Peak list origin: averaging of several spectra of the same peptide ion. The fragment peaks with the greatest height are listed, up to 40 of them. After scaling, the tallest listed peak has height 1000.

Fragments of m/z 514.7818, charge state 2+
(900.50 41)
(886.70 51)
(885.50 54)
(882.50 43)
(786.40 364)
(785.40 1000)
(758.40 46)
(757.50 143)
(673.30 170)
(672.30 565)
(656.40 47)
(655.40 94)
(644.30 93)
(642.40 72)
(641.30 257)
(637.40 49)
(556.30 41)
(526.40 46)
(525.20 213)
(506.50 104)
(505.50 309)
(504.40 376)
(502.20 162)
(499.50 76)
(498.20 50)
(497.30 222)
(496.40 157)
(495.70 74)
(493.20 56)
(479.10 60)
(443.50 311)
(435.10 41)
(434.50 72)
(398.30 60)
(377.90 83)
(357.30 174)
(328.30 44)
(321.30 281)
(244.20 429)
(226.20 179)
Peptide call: E[Glu->pyro-Glu]YLHFIPK (99%)
Mods: cyclisation to pyroglutamate on E1
Monoisotopic mass: 1027.5491 Da
Order not fixed by the main ion series: E1-Y2
Marked peaks:
785.40 b6
672.30 b5
244.20 y2
504.40 y4
786.40 b6 M+1
321.30 y5^2+
641.30 y5
497.30 a4
525.20 b4
226.20 y2-H2O
357.30 y3
673.30 b5 M+1
644.30 a5
377.90 y6^2+
642.40 y5 M+1
882.50 b7
900.50 y7-NH3

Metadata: Species: Schizosaccharomyces pombe. Fragmentation | CID. Fragment masses are of low resolution, good to about 0.5 m/z.